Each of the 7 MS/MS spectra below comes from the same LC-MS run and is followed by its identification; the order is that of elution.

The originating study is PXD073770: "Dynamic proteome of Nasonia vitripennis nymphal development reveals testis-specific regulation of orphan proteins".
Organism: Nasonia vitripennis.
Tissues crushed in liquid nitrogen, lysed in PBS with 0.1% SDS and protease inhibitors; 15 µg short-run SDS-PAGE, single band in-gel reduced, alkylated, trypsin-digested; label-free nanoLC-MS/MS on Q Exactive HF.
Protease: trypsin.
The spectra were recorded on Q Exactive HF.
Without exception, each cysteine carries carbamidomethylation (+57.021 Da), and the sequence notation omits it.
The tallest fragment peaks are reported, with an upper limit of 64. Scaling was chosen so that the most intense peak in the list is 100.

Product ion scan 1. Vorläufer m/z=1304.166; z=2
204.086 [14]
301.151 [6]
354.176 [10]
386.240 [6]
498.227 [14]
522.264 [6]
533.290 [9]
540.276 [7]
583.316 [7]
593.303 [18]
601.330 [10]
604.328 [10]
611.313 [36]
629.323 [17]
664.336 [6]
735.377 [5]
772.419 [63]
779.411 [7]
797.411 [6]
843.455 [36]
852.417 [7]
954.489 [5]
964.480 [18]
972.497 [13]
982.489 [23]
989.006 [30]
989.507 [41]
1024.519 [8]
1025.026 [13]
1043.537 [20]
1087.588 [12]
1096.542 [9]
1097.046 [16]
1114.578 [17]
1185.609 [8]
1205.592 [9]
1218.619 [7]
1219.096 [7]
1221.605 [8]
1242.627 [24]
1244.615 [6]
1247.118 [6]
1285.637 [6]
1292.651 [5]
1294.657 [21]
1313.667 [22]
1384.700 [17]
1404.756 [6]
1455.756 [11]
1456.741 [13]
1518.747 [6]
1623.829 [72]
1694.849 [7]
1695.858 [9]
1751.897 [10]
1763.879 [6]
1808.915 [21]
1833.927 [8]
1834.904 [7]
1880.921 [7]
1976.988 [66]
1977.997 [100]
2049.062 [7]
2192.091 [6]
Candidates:
1) IGSGVGSAPAGGAPAAAAGAAAEAPAAKEEK at M+2 | 99%
Fragment assignments:
m/z 1977.997: y23 M+1
m/z 1623.829: y18
m/z 1976.988: y23
m/z 772.419: y7
m/z 989.507: y23++ M+1
m/z 611.313: b8-H2O
m/z 843.455: y8
m/z 989.006: y23++
m/z 1242.627: y13
m/z 982.489: b13
m/z 1313.667: y14
m/z 1294.657: p-NH3++
m/z 1808.915: y21
m/z 1043.537: y10
m/z 964.480: b13-H2O
m/z 629.323: b8
m/z 1384.700: y15
m/z 1114.578: y11
m/z 1097.046: y26++ M+1
m/z 972.497: y9
m/z 1025.026: y24++ M+1
m/z 1455.756: y16
m/z 354.176: internal PAGGA
m/z 601.330: a8
m/z 604.328: y5
m/z 1751.897: y20
m/z 1096.542: y26++
m/z 1695.858: y19 M+1
m/z 533.290: y4
m/z 1024.519: y24++
m/z 1221.605: b16
m/z 1833.927: b24
m/z 1185.609: y12
m/z 779.411: b10-H2O
m/z 1694.849: y19
m/z 540.276: b7-H2O
m/z 2192.091: y26
m/z 301.151: internal GSGV
m/z 797.411: b10
m/z 954.489: y9-H2O
m/z 1292.651: b17

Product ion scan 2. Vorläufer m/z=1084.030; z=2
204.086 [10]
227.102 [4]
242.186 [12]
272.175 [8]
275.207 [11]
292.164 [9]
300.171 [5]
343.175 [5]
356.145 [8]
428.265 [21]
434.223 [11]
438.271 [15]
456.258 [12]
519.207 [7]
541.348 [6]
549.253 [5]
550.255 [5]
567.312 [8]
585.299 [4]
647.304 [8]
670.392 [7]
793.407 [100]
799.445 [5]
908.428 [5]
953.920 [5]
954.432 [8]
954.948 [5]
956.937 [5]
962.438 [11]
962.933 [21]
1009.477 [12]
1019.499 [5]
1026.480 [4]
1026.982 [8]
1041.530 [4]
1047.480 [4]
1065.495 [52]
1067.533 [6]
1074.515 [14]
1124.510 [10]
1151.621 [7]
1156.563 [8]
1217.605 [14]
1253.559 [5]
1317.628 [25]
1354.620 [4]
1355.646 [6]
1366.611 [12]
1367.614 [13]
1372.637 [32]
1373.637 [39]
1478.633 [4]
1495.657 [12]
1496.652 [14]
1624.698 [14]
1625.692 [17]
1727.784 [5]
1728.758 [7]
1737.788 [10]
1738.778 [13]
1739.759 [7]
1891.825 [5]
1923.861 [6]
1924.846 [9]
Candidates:
1) IKWLEENQDTDPEEYKK at M+2 | 99%
Fragment assignments:
m/z 793.407: y6
m/z 1373.637: b11 M+1
m/z 1372.637: b11
m/z 962.933: y15++ M+1
m/z 428.265: b3
m/z 1625.692: y13 M+1
m/z 438.271: y3
m/z 1624.698: y13
m/z 1074.515: p-NH3++
m/z 1496.652: y12 M+1
m/z 1738.778: y14 M+1
m/z 1367.614: y11 M+1
m/z 1366.611: y11
m/z 1009.477: y8
m/z 242.186: b2
m/z 1495.657: y12
m/z 275.207: y2
m/z 962.438: y15++
m/z 1124.510: y9
m/z 1737.788: y14
m/z 292.164: internal YK
m/z 1156.563: b9
m/z 567.312: y4
m/z 647.304: internal PEEYK
m/z 272.175: internal WL-CO
m/z 356.145: internal PEE
m/z 1026.982: y16++ M+1
m/z 670.392: b5
m/z 519.207: internal PEEY
m/z 541.348: b4
m/z 1923.861: y15
m/z 550.255: internal EEYK
m/z 953.920: y15-NH3++
m/z 908.428: y7
m/z 300.171: internal WL
m/z 1727.784: b14
m/z 1478.633: y12-NH3
m/z 1041.530: b8
m/z 1354.620: b11-H2O
m/z 227.102: internal PE
m/z 1026.480: y16++

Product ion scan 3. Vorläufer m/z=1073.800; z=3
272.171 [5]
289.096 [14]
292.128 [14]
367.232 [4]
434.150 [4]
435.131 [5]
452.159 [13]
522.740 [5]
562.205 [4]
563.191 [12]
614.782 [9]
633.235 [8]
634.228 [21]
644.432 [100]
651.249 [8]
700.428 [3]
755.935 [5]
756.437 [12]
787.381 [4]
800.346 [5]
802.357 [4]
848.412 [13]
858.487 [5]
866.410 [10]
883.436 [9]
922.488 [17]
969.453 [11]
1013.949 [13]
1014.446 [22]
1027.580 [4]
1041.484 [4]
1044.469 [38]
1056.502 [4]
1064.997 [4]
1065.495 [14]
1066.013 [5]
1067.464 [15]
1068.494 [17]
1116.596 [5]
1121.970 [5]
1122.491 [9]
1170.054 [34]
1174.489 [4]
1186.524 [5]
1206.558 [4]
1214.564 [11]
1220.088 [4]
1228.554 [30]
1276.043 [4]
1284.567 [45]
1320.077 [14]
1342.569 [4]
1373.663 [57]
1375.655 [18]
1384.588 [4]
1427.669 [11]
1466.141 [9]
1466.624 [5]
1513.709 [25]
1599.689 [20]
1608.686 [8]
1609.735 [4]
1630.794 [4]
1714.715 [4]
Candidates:
1) QCYQAPVESEPSKDPCNPSPCGPNALCR at M+1 | 90%
Fragment assignments:
m/z 1284.567: y23++
m/z 1044.469: y9
m/z 1228.554: y11
m/z 1014.446: y18++ M+1
m/z 634.228: b5-NH3
m/z 1599.689: y14
m/z 1067.464: p-H2O+++
m/z 1320.077: y24++
m/z 289.096: b2
m/z 1013.949: y18++
m/z 452.159: b3
m/z 563.191: b4-NH3
m/z 614.782: y11++
m/z 651.249: b5
m/z 633.235: b5-H2O
m/z 435.131: b3-NH3
m/z 800.346: y14++
m/z 1186.524: y21++
m/z 522.740: y9++
m/z 1121.970: y20++
m/z 1276.043: y23-NH3++
m/z 562.205: b4-H2O
m/z 787.381: y7
m/z 1174.489: b10-H2O
m/z 434.150: b3-H2O
m/z 1714.715: y15

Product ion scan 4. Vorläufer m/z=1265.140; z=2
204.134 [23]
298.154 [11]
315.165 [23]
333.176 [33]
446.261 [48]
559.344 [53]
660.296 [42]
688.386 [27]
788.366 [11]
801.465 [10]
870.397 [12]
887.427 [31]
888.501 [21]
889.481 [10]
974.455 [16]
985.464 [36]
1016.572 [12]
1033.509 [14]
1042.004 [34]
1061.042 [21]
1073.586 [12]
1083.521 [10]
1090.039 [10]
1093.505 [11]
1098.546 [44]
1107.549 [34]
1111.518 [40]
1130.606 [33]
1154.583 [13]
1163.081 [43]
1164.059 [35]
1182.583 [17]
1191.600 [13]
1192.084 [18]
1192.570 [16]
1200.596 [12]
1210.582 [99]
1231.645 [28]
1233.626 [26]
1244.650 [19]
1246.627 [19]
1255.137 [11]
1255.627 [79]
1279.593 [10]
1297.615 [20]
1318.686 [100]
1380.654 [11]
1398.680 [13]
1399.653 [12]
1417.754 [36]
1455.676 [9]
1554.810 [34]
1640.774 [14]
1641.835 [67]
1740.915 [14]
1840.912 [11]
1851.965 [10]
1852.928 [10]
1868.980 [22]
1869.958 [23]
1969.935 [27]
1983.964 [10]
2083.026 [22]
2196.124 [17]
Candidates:
1) WKTEDQVSHVSTGGGASLELLEGK at M+1 | 95%
2) KWTEDQVSHVSTGGGASLELLEGK at M+1 | 5%
Fragment assignments (best match):
m/z 1318.686: y14
m/z 1210.582: b10
m/z 1255.627: p-H2O++
m/z 1641.835: y17
m/z 559.344: y5
m/z 446.261: y4
m/z 1098.546: b21++
m/z 1163.081: b22++
m/z 660.296: b5
m/z 1111.518: b9
m/z 1417.754: y15
m/z 985.464: b19++
m/z 1042.004: b20++
m/z 1107.549: y22++
m/z 1554.810: y16
m/z 333.176: y3
m/z 1130.606: y12
m/z 887.427: b7
m/z 1231.645: y13
m/z 688.386: y6
m/z 1969.935: b19
m/z 204.134: y2
m/z 315.165: y3-H2O
m/z 2083.026: b20
m/z 1868.980: y19
m/z 888.501: y8
m/z 1297.615: b11
m/z 2196.124: b21
m/z 1182.583: b23-H2O++
m/z 974.455: b8
m/z 1192.570: b10-H2O
m/z 1033.509: b20-NH3++
m/z 1740.915: y18
m/z 1640.774: b16
m/z 1398.680: b12
m/z 1191.600: b23++
m/z 1016.572: y10
m/z 1073.586: y11
m/z 870.397: b7-NH3
m/z 1840.912: b18
m/z 788.366: b6
m/z 1380.654: b12-H2O
m/z 298.154: b2-NH3
m/z 1093.505: b9-H2O
m/z 1983.964: y20
m/z 1083.521: a9
m/z 1851.965: y19-NH3
m/z 801.465: y7
m/z 1090.039: b21-NH3++
m/z 1279.593: b11-H2O
m/z 1455.676: b13

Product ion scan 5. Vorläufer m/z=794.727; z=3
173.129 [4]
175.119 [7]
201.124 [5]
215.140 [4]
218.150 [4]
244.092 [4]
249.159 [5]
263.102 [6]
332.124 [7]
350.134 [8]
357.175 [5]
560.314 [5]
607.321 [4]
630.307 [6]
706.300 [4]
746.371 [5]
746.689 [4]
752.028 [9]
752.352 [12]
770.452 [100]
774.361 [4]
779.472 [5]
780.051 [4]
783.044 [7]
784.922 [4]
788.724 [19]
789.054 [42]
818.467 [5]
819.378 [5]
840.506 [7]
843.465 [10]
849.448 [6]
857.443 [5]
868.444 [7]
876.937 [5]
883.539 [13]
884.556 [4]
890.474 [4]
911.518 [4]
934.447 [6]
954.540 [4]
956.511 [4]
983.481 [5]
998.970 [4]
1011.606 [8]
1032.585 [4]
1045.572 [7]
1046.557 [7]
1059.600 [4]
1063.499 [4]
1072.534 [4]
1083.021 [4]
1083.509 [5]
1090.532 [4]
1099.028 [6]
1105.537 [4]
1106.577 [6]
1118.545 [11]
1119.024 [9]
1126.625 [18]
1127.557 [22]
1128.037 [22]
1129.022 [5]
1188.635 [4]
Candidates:
1) KGSLEDQVVQTNPVLEAFGNAK plus a calcium ion in place of two protons (+37.947 Da), site not determined | 90%
Fragment assignments:
m/z 789.054: p-NH3+++
m/z 1127.557: y21++
m/z 788.724: p-H2O+++
m/z 1118.545: b21++
m/z 1119.024: y21-NH3++
m/z 752.028: y21+++
m/z 934.447: y17++
m/z 630.307: b6
m/z 1099.028: y20++
m/z 876.937: y16++
m/z 201.124: y2-NH3
m/z 1083.509: y10
m/z 857.443: b8
m/z 956.511: b9
m/z 998.970: y18++
m/z 607.321: y6
m/z 1083.021: b20++
m/z 218.150: y2
m/z 1090.532: y20-NH3++

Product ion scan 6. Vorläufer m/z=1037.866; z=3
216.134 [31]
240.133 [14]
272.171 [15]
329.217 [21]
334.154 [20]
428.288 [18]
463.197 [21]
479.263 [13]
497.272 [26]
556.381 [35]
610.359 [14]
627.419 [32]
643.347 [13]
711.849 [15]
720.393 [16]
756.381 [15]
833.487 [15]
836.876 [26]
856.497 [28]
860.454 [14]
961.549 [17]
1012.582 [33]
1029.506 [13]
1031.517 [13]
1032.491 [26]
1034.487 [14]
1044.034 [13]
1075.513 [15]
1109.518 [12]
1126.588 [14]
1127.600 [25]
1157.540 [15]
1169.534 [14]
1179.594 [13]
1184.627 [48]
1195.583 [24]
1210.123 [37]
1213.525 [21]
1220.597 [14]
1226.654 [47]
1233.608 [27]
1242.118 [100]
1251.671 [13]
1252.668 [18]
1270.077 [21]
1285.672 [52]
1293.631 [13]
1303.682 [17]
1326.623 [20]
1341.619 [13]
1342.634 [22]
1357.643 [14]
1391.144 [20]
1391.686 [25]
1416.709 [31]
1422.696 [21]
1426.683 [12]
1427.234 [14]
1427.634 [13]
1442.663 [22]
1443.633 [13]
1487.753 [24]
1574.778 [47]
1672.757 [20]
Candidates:
1) SKIVEYLQSMNEISAMTGDGVNDAPALKK at M+2 | 99%
Fragment assignments:
m/z 1285.672: y13
m/z 1184.627: y12
m/z 1574.778: y16
m/z 556.381: y5
m/z 1012.582: y10
m/z 627.419: y6
m/z 216.134: b2
m/z 1416.709: y14
m/z 856.497: y8
m/z 1127.600: y11
m/z 1487.753: y15
m/z 1195.583: y23++
m/z 1422.696: b12
m/z 329.217: b3
m/z 428.288: b4
m/z 961.549: b8
m/z 720.393: b6
m/z 833.487: b7
m/z 711.849: b12++
m/z 240.133: internal APA
m/z 1341.619: y25++
m/z 643.347: y13++
m/z 1293.631: b11
m/z 1179.594: b10
m/z 1031.517: y20++

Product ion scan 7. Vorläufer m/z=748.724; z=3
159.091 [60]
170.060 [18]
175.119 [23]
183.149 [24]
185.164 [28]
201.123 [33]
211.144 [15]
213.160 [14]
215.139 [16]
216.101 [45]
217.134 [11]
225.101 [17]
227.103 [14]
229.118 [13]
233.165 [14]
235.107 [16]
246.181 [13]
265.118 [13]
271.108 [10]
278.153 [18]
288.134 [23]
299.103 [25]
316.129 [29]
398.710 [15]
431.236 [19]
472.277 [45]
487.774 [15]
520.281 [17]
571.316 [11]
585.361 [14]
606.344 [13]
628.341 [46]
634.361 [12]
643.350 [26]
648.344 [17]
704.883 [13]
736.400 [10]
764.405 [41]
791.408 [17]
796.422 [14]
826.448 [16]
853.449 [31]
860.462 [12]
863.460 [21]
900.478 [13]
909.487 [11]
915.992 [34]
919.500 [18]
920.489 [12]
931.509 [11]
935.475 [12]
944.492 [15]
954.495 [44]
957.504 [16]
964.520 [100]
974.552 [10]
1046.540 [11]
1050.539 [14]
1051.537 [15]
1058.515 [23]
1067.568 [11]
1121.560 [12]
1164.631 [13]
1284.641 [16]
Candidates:
1) WEPPIRDGGAPITGYIIEMK at M+1 | 90%
Fragment assignments:
m/z 964.520: y18++
m/z 159.091: imm(W)
m/z 954.495: y8
m/z 915.992: y17++
m/z 853.449: y7
m/z 316.129: b2
m/z 643.350: y18+++
m/z 288.134: a2
m/z 278.153: y2
m/z 520.281: y4
m/z 1051.537: y9-NH3 M+1
m/z 796.422: y6
m/z 1050.539: y9-NH3
m/z 1164.631: y10
m/z 1067.568: y9